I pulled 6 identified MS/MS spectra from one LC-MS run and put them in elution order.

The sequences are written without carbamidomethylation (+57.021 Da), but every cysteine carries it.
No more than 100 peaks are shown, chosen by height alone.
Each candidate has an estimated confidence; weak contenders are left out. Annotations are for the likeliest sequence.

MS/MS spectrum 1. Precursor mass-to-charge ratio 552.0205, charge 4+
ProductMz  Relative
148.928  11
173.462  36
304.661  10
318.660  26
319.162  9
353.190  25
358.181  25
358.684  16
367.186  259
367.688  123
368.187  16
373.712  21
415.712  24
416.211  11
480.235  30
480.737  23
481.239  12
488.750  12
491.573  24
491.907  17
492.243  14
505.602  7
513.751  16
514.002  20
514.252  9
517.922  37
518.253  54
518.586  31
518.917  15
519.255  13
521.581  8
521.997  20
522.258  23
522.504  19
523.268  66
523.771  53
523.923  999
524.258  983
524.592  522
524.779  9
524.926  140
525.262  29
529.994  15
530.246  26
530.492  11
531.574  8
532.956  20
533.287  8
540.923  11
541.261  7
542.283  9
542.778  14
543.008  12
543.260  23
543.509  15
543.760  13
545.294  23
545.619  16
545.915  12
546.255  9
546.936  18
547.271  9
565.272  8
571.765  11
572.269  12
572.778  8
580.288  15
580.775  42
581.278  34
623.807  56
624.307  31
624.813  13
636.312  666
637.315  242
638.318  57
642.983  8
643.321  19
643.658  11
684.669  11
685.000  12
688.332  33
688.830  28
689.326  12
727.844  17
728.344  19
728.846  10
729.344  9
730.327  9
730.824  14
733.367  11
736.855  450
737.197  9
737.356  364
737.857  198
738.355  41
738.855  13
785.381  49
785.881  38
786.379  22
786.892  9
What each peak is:
- y7++, 373.712
- y10++, 523.268
- y11++, 580.288
- y12++, 623.807
- y13++, 688.332
- y14++, 736.855
- y14+++, 491.573
- y15++, 785.381
- y15+++, 523.923
- b5+, 565.272
- b6+, 636.312
- b6++, 318.660
- b7+, 733.367
- b7++, 367.186
- b8++, 415.712
- b9++, 480.235
- b11++, 580.775
- b14++, 730.327
- y14-H2O++, 727.844
- y14-NH3++, 728.344
- b7-H2O++, 358.181
- b11-H2O++, 571.765
- b6++ isotope, 319.162
- b7-H2O++ isotope, 358.684
- b7++ isotope, 367.688
- b7++ 2nd isotope, 368.187
- b8++ isotope, 416.211
- b9++ isotope, 480.737
- b9++ 2nd isotope, 481.239
- y14+++ isotope, 491.907
- y14+++ 2nd isotope, 492.243
- y10++ isotope, 523.771
- y15+++ isotope, 524.258
- y15+++ 2nd isotope, 524.592
- y15+++ 3rd isotope, 524.926
- b11-H2O++ isotope, 572.269
- b11++ isotope, 581.278
- y12++ isotope, 624.307
- y12++ 2nd isotope, 624.813
- b6+ isotope, 637.315
- b6+ 2nd isotope, 638.318
- y13++ isotope, 688.830
- y13++ 2nd isotope, 689.326
- y14-NH3++ isotope, 728.846
- y14-NH3++ 2nd isotope, 729.344
- b14++ isotope, 730.824
- y14++ isotope, 737.356
- y14++ 2nd isotope, 737.857
- y14++ 3rd isotope, 738.355
- y15++ isotope, 785.881
- y15++ 2nd isotope, 786.379
Suggested sequence: YRTSGAPPESNPSDVKGEGTR 0.90

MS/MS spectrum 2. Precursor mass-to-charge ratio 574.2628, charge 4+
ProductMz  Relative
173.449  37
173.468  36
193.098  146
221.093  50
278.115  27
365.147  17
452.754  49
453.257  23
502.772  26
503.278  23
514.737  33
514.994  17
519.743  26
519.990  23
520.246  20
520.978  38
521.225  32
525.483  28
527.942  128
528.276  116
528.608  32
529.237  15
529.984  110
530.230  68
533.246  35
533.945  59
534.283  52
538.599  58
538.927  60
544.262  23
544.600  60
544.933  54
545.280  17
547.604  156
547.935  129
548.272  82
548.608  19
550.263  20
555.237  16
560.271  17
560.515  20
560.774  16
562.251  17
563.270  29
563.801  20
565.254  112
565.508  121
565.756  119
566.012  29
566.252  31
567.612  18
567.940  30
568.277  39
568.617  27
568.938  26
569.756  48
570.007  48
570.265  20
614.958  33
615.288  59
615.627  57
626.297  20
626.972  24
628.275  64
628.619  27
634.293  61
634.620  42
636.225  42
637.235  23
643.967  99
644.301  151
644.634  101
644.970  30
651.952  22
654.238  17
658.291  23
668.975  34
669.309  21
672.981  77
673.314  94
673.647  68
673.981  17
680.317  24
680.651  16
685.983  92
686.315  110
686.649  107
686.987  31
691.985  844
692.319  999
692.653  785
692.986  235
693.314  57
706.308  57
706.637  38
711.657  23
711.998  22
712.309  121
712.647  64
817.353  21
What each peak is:
- y10++, 502.772
- y15+++, 547.604
- y17+++, 614.958
- y18+++, 643.967
- y19+++, 672.981
- y20+++, 691.985
- b2+, 221.093
- b3+, 278.115
- b4+, 365.147
- b7+, 654.238
- b7-H2O+, 636.225
- a2+, 193.098
- parent-H2O++++, 569.756
- parent-NH3++++, 570.007
- y10++ isotope, 503.278
- y15+++ isotope, 547.935
- y15+++ 2nd isotope, 548.272
- y15+++ 3rd isotope, 548.608
- y17+++ isotope, 615.288
- y17+++ 2nd isotope, 615.627
- b7-H2O+ isotope, 637.235
- y18+++ isotope, 644.301
- y18+++ 2nd isotope, 644.634
- y18+++ 3rd isotope, 644.970
- y19+++ isotope, 673.314
- y19+++ 2nd isotope, 673.647
- y19+++ 3rd isotope, 673.981
- y20+++ isotope, 692.319
- y20+++ 2nd isotope, 692.653
- y20+++ 3rd isotope, 692.986
Suggested sequence: GYGSSSDSRYDDGRGPPGNPPR 0.90

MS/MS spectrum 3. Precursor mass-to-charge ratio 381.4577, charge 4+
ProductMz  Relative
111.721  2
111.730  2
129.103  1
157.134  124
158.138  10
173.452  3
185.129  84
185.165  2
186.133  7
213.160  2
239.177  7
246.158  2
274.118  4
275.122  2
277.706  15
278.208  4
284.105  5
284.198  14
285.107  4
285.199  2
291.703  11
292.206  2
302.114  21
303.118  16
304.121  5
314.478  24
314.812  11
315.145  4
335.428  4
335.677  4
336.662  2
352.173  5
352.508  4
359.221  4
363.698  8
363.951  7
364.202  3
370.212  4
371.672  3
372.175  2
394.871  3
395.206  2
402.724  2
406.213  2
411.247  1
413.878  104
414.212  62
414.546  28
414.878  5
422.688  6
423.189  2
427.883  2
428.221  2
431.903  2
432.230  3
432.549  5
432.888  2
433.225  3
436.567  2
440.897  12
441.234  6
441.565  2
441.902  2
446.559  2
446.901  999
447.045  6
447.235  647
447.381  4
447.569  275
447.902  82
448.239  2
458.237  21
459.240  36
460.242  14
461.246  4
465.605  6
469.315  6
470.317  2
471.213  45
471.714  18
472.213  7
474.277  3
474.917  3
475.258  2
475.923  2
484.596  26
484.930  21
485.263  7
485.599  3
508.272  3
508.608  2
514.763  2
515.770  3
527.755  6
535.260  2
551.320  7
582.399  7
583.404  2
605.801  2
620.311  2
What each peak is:
- y3+, 406.213
- y4+, 535.260
- y5++, 336.662
- y7++, 422.688
- y8++, 471.213
- y8+++, 314.478
- y9++, 527.755
- y9+++, 352.173
- y10+++, 394.871
- y11++, 620.311
- y11+++, 413.878
- y12+++, 446.901
- y12++++, 335.428
- y13+++, 484.596
- y13++++, 363.698
- b2+, 185.129
- b3+, 284.198
- b5+, 469.315
- b6+, 582.399
- b6++, 291.703
- y1-H2O+, 129.103
- a2+, 157.134
- parent+++, 508.272
- int LV-CO, 185.165
- int LV, 213.160
- a2+ isotope, 158.138
- b2+ isotope, 186.133
- b3+ isotope, 285.199
- b6++ isotope, 292.206
- y8+++ isotope, 314.812
- y8+++ 2nd isotope, 315.145
- y12++++ isotope, 335.677
- y9+++ isotope, 352.508
- y13++++ isotope, 363.951
- y13++++ 2nd isotope, 364.202
- y10+++ isotope, 395.206
- y11+++ isotope, 414.212
- y11+++ 2nd isotope, 414.546
- y11+++ 3rd isotope, 414.878
- y7++ isotope, 423.189
- y12+++ isotope, 447.235
- y12+++ 2nd isotope, 447.569
- y12+++ 3rd isotope, 447.902
- b5+ isotope, 470.317
- y8++ isotope, 471.714
- y8++ 2nd isotope, 472.213
- y13+++ isotope, 484.930
- y13+++ 2nd isotope, 485.263
- y13+++ 3rd isotope, 485.599
- parent+++ isotope, 508.608
- b6+ isotope, 583.404
Suggested sequence: ALVGKLPGDHEVCK 0.90

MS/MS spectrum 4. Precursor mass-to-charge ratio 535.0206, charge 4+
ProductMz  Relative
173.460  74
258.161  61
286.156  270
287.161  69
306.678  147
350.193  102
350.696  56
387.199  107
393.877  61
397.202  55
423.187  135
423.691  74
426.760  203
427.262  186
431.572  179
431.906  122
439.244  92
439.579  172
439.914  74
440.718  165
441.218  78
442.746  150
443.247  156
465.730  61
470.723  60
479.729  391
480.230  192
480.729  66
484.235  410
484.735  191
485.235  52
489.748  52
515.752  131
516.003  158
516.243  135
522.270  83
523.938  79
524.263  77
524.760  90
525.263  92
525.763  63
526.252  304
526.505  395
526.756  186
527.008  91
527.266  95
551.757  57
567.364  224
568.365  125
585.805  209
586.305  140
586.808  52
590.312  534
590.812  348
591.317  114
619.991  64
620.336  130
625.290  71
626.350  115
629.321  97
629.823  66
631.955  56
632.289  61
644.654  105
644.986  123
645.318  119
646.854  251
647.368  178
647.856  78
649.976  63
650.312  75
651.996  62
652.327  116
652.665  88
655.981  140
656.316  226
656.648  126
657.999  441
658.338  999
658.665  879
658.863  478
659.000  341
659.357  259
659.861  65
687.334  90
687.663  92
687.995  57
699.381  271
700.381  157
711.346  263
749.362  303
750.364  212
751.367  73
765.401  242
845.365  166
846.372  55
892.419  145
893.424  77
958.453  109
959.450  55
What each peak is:
- y3+, 387.199
- y6++, 397.202
- y7++, 440.718
- y8++, 484.235
- y10++, 590.312
- y10+++, 393.877
- y11++, 646.854
- y11+++, 431.572
- b7+, 845.365
- b7++, 423.187
- b8+, 958.453
- b8++, 479.729
- b10++, 585.805
- b11++, 629.321
- y9-H2O++, 524.760
- b8-H2O++, 470.723
- b9-H2O++, 527.266
- b7++ isotope, 423.691
- y11+++ isotope, 431.906
- y7++ isotope, 441.218
- b8++ isotope, 480.230
- b8++ 2nd isotope, 480.729
- y8++ isotope, 484.735
- y8++ 2nd isotope, 485.235
- y9-H2O++ isotope, 525.263
- y9-H2O++ 2nd isotope, 525.763
- b10++ isotope, 586.305
- b10++ 2nd isotope, 586.808
- y10++ isotope, 590.812
- y10++ 2nd isotope, 591.317
- b11++ isotope, 629.823
- b7+ isotope, 846.372
- b8+ isotope, 959.450
Suggested sequence: SEREDEVLLVSSSRYPDR 0.99

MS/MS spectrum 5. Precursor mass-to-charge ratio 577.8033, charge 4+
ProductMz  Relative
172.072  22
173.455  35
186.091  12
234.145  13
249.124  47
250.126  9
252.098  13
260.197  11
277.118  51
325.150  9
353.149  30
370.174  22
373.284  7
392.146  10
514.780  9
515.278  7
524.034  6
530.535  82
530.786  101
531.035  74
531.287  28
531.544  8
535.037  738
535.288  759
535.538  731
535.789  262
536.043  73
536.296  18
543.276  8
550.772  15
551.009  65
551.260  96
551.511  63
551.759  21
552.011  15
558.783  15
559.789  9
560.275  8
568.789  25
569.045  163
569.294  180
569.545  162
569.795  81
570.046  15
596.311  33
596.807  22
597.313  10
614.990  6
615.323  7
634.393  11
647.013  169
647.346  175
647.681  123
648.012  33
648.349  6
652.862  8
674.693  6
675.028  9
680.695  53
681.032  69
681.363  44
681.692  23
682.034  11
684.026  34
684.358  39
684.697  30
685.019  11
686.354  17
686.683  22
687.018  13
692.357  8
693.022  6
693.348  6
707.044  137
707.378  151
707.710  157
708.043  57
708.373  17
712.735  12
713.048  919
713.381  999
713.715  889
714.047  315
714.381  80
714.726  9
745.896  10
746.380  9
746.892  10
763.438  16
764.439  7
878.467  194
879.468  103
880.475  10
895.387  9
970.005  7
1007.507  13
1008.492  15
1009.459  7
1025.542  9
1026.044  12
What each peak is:
- y2+, 234.145
- y9++, 514.780
- y10++, 596.311
- y12++, 745.896
- y16+++, 647.013
- y17+++, 680.695
- y18+++, 713.048
- y18++++, 535.037
- b2+, 172.072
- b4+, 370.174
- b18+++, 692.357
- b3-NH3+, 252.098
- b4-NH3+, 353.149
- y9++ isotope, 515.278
- y18++++ isotope, 535.288
- y18++++ 2nd isotope, 535.538
- y18++++ 3rd isotope, 535.789
- y10++ isotope, 596.807
- y10++ 2nd isotope, 597.313
- y16+++ isotope, 647.346
- y16+++ 2nd isotope, 647.681
- y16+++ 3rd isotope, 648.012
- y17+++ isotope, 681.032
- y17+++ 2nd isotope, 681.363
- y17+++ 3rd isotope, 681.692
- y18+++ isotope, 713.381
- y18+++ 2nd isotope, 713.715
- y18+++ 3rd isotope, 714.047
Suggested sequence: GNPTPTLHWLYNGQPLRESK 0.90

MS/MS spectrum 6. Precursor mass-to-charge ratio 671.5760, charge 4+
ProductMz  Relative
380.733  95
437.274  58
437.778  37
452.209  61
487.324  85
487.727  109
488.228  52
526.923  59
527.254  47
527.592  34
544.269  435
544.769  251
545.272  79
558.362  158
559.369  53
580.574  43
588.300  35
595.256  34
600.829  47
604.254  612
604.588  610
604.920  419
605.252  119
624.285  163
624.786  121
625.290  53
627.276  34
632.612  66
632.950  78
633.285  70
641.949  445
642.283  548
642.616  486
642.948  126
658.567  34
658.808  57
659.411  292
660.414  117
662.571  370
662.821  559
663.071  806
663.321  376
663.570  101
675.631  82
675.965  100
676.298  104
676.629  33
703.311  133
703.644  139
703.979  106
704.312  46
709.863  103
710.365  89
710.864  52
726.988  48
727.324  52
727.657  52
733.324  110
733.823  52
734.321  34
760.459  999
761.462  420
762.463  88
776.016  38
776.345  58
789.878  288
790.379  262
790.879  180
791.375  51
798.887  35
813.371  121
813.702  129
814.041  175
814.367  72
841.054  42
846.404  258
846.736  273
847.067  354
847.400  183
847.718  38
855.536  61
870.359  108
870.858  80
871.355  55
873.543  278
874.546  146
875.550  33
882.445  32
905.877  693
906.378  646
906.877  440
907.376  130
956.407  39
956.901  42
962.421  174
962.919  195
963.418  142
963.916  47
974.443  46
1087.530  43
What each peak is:
- y4+, 487.324
- y5+, 558.362
- y6+, 659.411
- y7+, 760.459
- y7++, 380.733
- y8+, 873.543
- y8++, 437.274
- y14++, 798.887
- b5+, 588.300
- b8++, 452.209
- b9+, 974.443
- b9++, 487.727
- b10+, 1087.530
- b10++, 544.269
- b11++, 624.285
- b13++, 733.324
- b15++, 870.359
- b15+++, 580.574
- b16++, 905.877
- b16+++, 604.254
- b17++, 962.421
- b17+++, 641.949
- b18+++, 675.631
- b22+++, 813.371
- b23+++, 846.404
- y8-H2O+, 855.536
- y11-H2O++, 600.829
- y13-H2O++, 709.863
- y14-H2O++, 789.878
- y8++ isotope, 437.778
- b9++ isotope, 488.228
- b10++ isotope, 544.769
- b10++ 2nd isotope, 545.272
- y5+ isotope, 559.369
- b16+++ isotope, 604.588
- b16+++ 2nd isotope, 604.920
- b16+++ 3rd isotope, 605.252
- b11++ isotope, 624.786
- b11++ 2nd isotope, 625.290
- b17+++ isotope, 642.283
- b17+++ 2nd isotope, 642.616
- b17+++ 3rd isotope, 642.948
- y6+ isotope, 660.414
- b18+++ isotope, 675.965
- b18+++ 2nd isotope, 676.298
- b18+++ 3rd isotope, 676.629
- y13-H2O++ isotope, 710.365
- y13-H2O++ 2nd isotope, 710.864
- b13++ isotope, 733.823
- b13++ 2nd isotope, 734.321
- y7+ isotope, 761.462
- y7+ 2nd isotope, 762.463
- y14-H2O++ isotope, 790.379
- y14-H2O++ 2nd isotope, 790.879
- y14-H2O++ 3rd isotope, 791.375
- b22+++ isotope, 813.702
- b22+++ 2nd isotope, 814.041
- b23+++ isotope, 846.736
- b23+++ 2nd isotope, 847.067
- b23+++ 3rd isotope, 847.400
- b15++ isotope, 870.858
- b15++ 2nd isotope, 871.355
- y8+ isotope, 874.546
- y8+ 2nd isotope, 875.550
- b16++ isotope, 906.378
- b16++ 2nd isotope, 906.877
- b16++ 3rd isotope, 907.376
- b17++ isotope, 962.919
- b17++ 2nd isotope, 963.418
- b17++ 3rd isotope, 963.916
Suggested sequence: KKTDDDAEAICSMCNALTTAQIVK 0.99

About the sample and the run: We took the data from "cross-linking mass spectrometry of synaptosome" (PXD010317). The sample was prepared from Mus musculus. Proteins were proteolysed with trypsin. MS2 spectra: CID, acquired on LTQ Orbitrap Elite.